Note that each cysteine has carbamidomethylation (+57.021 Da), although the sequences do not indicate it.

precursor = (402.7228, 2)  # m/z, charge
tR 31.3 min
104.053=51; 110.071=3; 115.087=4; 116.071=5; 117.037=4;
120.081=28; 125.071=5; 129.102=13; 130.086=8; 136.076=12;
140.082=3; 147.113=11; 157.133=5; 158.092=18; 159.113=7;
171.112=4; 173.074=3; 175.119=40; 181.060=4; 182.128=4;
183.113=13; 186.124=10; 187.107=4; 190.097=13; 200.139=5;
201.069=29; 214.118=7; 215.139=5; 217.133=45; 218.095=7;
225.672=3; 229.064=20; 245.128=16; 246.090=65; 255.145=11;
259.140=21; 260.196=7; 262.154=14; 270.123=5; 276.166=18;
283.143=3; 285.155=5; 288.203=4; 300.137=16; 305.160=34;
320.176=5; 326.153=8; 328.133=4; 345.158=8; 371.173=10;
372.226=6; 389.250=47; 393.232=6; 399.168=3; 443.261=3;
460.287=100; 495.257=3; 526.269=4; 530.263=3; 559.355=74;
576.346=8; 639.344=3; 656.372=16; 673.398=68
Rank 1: MNVAITR - 0.99
Chemical formula: C33H61N11O10S | Precursor mass error: -1.6 ppm | Bonds covered: 6 of 6 | Measured neutral mass: 803.431 Da | Stretches of unproven order: none
Explained peaks:
  104.053 immonium M
  158.092 y1-17
  171.112 internal-VA
  175.119 y1
  186.124 internal-NV-28
  214.118 internal-NV
  215.139 internal-IT
  218.095 a2
  229.064 b2-17
  246.090 b2
  259.140 y2-17
  276.166 y2
  285.155 internal-NVA
  328.133 b3-17
  345.158 b3
  372.226 y3-17
  389.250 y3
  399.168 b4-17
  443.261 y4-17
  460.287 y4
  559.355 y5
  656.372 y6-17
  673.398 y6

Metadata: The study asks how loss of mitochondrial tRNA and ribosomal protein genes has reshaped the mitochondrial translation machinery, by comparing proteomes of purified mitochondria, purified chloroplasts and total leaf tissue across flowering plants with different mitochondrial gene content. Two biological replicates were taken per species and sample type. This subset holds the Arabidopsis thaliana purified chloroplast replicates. Digest: trypsin. Spectra were acquired by HCD fragmentation; the instrument was Q Exactive HF.